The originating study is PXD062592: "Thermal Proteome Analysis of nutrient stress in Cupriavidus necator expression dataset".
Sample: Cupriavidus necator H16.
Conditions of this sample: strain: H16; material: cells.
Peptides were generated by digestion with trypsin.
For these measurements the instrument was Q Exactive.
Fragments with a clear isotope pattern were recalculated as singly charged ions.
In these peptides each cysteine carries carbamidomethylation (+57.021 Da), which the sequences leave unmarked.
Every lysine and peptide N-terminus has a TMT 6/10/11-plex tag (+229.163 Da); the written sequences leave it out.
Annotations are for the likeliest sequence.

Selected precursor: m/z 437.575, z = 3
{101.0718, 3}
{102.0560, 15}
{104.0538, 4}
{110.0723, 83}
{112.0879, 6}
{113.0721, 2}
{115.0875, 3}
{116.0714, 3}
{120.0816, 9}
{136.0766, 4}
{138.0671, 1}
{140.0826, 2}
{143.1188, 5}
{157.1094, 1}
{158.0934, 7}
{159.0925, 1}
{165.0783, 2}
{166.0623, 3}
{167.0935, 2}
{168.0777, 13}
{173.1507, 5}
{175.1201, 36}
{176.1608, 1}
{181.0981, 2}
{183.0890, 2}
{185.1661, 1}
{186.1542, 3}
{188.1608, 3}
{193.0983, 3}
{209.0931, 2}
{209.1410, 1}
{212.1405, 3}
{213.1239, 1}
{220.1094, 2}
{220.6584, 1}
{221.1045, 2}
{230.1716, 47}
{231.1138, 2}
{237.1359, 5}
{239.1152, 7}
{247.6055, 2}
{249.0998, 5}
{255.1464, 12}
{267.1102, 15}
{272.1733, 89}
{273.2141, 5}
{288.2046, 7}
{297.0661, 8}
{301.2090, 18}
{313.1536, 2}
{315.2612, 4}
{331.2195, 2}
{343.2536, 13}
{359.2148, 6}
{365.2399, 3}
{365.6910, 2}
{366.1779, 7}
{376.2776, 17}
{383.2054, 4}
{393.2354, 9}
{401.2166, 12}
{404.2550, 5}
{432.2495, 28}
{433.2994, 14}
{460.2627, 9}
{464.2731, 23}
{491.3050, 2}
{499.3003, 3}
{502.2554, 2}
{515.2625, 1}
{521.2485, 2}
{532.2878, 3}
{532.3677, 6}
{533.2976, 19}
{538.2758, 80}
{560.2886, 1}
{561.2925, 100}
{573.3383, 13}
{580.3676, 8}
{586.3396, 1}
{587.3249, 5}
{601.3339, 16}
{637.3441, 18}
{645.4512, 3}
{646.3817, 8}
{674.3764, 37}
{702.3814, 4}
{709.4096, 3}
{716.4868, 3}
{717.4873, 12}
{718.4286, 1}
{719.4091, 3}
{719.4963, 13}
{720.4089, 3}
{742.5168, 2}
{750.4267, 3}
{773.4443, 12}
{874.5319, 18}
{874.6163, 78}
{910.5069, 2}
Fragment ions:
- 102.06: immonium E
- 104.05: immonium M
- 110.07: immonium H
- 112.09: immonium R-NH3
- 157.11: y1-H2O
- 158.09: y1-NH3
- 175.12: y1
- 209.14: internal VH-CO
- 230.17: cleaved tag
- 237.14: internal VH
- 239.12: internal HE-CO
- 249.10: internal HE-H2O
- 255.15: y2-NH3
- 267.11: internal HE
- 272.17: y2
- 273.21: a1
- 301.21: b1
- 366.18: internal VHE
- 383.21: y3-H2O
- 401.22: y3
- 404.26: a2
- 432.25: b2
- 521.25: y4-NH3
- 533.30: a3
- 538.28: y4
- 561.29: b3
- 637.34: y5
- 646.38: a4
- 674.38: b4
- 750.43: y6
- 773.44: b5
- 910.51: b6
Assignment: AMEIVHEPR
How sure: firm
PTMs: only the fixed ones | Molecular formula: C54[13C]4H96N15[15N]O16S | Monoisotopic mass: 1309.7015 Da | Explained intensity: 63% | Cleavages seen: 8 of 8 | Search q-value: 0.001 | Protein match: Carbamoyl phosphate synthase large chain (carB2, Q0K8Y0) | Neutral mass: 1309.703 Da